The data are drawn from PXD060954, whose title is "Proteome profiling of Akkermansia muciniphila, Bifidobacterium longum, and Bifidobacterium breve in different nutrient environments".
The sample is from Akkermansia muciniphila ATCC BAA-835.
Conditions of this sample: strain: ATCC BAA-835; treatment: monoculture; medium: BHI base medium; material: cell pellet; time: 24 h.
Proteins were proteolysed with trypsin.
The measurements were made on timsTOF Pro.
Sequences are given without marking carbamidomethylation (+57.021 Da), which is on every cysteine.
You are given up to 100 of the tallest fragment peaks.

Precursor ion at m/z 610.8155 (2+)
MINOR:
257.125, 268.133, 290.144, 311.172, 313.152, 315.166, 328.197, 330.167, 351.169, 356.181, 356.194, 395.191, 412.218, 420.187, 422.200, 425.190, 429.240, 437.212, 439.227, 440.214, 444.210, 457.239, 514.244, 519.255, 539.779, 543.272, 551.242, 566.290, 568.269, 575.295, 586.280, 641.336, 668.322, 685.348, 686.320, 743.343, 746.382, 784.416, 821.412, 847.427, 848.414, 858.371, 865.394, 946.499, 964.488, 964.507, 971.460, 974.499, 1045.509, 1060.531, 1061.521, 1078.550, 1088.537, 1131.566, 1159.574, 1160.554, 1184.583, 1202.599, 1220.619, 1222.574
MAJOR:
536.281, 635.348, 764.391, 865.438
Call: AANVTEVVFDR
How sure: confident
Modified residues: none
Molecular formula: C53H85N15O18
Monoisotopic mass: 1219.6197 Da
Precursor mass error: -2.7 ppm
Intensity explained: 83%
Bond coverage: 9 of 10
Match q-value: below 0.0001
Source protein: Large ribosomal subunit protein uL18 (rplR, B2UQM6)
Residues: 87-97
Organism: Akkermansia muciniphila
Precursor neutral mass: 1219.616 Da
Residues the ladder does not order: D10-R11
Peak annotations:
865.438	y7+
764.391	y6+
635.348	y5+
536.281	y4+
257.125	b3+
964.507	y8+
328.197	a4+
437.212	y3+
356.194	b4+
457.239	b5+
1078.550	y9+
1060.531	y9-H2O+
568.269	b6-H2O+
685.348	b7+
847.427	y7-H2O+
586.280	b6+
746.382	y6-H2O+
440.214	b5-NH3+
1220.619	p+
420.187	y3-NH3+
1131.566	y10-H2O+
439.227	b5-H2O+
330.167	VTE internal
668.322	b7-NH3+
539.779	y9++
946.499	y8-H2O+
519.255	y4-NH3+
444.210	NVTE internal
315.166	NVT internal
848.414	y7-NH3+
290.144	y2+
566.290	y10-H2O++
1061.521	y9-NH3+
784.416	b8+
575.295	y10++
Another precursor seems to contribute: FTLDGYGAYGR (2+, m/z 610.29): y6+ 686.320, y7+ 743.343, y8+ 858.371, y9+ 971.460